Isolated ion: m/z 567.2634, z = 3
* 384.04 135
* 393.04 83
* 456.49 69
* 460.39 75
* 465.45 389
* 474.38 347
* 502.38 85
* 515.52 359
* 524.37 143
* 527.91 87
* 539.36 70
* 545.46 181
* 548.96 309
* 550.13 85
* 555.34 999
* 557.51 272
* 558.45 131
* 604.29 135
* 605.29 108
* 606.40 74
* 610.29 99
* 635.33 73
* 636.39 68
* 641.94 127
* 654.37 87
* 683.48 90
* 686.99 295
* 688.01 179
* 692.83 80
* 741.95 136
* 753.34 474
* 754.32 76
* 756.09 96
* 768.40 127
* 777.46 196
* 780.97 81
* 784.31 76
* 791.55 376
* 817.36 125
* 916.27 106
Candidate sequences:
* RPGDIASSYC[+45.9877]DASLAK (secure, 99%)
Chemical formula: C70H114N20O25S2
Precursor mass error: -1.3 ppm
Bond coverage: 9 of 15
Protein: UDP-glucose 4-epimerase (BEMITA_LOCUS9619, A0A9P0AFY7)
Protein positions: 341-356
Order not shown by the fragments: R1-I5, D11-A12, S13-L14
Labelled peaks:
  604.29 y6
  753.34 y7
  916.27 y8
  502.38 y9^2
  539.36 b5
  610.29 b6
  784.31 b8
  393.04 b8^2
  474.38 b9^2
  548.96 b10^2
  641.94 b12^2
  741.95 b14^2
  777.46 b15^2
  465.45 b9-H2O^2
  768.40 b15-H2O^2
  754.32 y7 13C

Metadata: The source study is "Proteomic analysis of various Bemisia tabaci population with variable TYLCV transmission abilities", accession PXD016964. Taxonomy: Bemisia tabaci. Sample details: material: whole adult insects; medium: cotton seedlings. The peptides result from digestion with trypsin. Acquired on LTQ Orbitrap Velos. Fragment tolerance: 0.5 m/z.